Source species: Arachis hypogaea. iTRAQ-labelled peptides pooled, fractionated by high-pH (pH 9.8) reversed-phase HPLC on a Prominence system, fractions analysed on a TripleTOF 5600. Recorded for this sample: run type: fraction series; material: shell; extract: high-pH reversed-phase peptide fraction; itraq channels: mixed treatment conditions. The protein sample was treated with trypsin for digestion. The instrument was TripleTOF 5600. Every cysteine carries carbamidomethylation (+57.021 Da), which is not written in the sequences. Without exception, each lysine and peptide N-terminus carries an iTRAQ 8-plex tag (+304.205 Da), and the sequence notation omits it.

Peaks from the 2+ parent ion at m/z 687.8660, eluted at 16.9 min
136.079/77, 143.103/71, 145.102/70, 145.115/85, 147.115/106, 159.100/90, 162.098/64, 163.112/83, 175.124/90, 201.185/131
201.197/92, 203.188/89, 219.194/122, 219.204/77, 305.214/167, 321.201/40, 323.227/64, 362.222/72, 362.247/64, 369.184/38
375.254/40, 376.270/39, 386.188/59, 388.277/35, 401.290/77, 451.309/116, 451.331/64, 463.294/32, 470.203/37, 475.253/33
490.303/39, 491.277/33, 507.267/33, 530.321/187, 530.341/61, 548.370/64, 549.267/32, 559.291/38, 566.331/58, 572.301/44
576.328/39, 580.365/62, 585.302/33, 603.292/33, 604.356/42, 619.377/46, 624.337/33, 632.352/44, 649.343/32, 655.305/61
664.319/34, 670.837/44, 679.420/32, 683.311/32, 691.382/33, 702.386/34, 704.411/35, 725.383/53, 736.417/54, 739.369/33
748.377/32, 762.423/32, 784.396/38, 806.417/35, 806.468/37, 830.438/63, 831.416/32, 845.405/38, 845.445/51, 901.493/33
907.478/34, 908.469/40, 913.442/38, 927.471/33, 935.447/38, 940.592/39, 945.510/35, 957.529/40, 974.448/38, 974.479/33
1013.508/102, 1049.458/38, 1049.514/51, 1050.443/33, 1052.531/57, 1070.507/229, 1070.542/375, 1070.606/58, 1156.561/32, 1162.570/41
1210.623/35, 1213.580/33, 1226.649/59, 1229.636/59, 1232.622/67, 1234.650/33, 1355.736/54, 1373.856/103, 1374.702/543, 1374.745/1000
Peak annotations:
y3 +LLR: 401.290
y9: 1013.508
y9++: 507.267
b3 +GPA: 530.321
b6 +EAD: 845.445
b7 +E: 974.479
tag ion: 305.214
Proposed peptide: GPAEADELLR
Probability correct: 90%
Modifications: only the fixed ones | Elemental formula: C52[13C]7H99N16[15N]O20 | Monoisotopic mass: 1373.7457 Da | Explained intensity: 9% | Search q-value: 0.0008